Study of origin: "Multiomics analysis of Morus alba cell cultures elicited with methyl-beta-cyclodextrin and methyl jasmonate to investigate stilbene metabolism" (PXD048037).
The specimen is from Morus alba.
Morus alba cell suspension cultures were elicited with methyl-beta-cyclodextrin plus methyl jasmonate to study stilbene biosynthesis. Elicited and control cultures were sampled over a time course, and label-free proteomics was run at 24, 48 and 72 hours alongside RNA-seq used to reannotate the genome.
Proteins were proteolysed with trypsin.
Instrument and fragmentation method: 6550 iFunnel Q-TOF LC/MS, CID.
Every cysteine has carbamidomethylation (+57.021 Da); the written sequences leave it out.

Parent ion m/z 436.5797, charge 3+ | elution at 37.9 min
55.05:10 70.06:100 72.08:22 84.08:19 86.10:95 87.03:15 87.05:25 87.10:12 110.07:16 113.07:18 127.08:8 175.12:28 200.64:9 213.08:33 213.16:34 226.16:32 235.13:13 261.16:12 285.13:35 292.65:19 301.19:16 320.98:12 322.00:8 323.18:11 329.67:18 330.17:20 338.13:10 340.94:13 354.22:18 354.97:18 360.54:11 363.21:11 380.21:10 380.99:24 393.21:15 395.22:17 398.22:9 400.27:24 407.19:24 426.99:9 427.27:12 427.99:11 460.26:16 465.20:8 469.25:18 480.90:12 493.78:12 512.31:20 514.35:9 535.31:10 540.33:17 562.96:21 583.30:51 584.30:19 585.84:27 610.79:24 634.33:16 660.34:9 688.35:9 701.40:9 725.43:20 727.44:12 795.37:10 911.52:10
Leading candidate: HFLANPDLPKR [99%]
Chemical formula: C60H94N18O15 | Matched intensity: 41% | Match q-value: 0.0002 | Observed mass: 1306.717 Da | Order not shown by the fragments: P6-D7, P9-K10
Annotated peaks:
y1 +R	175.12
y3 +PK	400.27
y3^2	200.64
y6 +PDL	725.43
y9^2 +LAN	512.31
y10^2 +F	585.84
b2 +HF	285.13
b3 +L	398.22
b4 +A	469.25
b4^2	235.13
b5 +N	583.30
b7 +PD	795.37
b3-H2O	380.21
Imm-P	70.06
Imm-L/I	86.10
Imm-N	87.05
Imm-L/I+i	87.10